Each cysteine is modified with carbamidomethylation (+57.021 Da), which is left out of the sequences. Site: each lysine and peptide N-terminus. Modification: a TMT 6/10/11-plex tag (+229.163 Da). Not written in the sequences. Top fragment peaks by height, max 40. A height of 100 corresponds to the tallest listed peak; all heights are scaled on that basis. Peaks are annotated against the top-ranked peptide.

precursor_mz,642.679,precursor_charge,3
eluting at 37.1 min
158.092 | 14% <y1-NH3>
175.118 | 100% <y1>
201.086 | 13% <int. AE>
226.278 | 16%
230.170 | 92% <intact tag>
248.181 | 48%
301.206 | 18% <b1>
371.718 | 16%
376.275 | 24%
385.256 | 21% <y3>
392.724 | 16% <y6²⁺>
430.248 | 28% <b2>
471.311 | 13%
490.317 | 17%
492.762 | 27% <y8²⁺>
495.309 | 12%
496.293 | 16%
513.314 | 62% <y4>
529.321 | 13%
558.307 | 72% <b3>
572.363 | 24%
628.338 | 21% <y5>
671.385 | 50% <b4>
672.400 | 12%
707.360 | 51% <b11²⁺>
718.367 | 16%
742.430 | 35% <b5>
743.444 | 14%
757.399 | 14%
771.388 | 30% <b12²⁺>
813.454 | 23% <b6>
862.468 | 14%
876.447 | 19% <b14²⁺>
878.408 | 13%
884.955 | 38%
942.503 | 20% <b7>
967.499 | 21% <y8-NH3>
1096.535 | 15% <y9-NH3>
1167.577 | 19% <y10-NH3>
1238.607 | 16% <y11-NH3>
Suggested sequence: AEQLAAEAERDQPLR (very strong)
Mods: only the fixed ones | Bonds covered: 12 of 14 | Protein match: Pre-mRNA-splicing factor SYF1 (XAB2, Q9HCS7) | Residues: 776-790 | Organism: Homo sapiens | Observed mass: 1925.015 Da

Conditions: Organism: Homo sapiens. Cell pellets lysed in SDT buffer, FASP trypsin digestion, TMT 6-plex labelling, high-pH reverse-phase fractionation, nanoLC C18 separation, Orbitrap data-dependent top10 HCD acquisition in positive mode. Conditions of this sample: strain: SaOS-2; material: osteosarcoma cells; tmt mix: MST4 overexpression and empty vector control, three replicates each. Digestion was done with trypsin. Mass spectrometer Orbitrap Fusion, fragmentation HCD.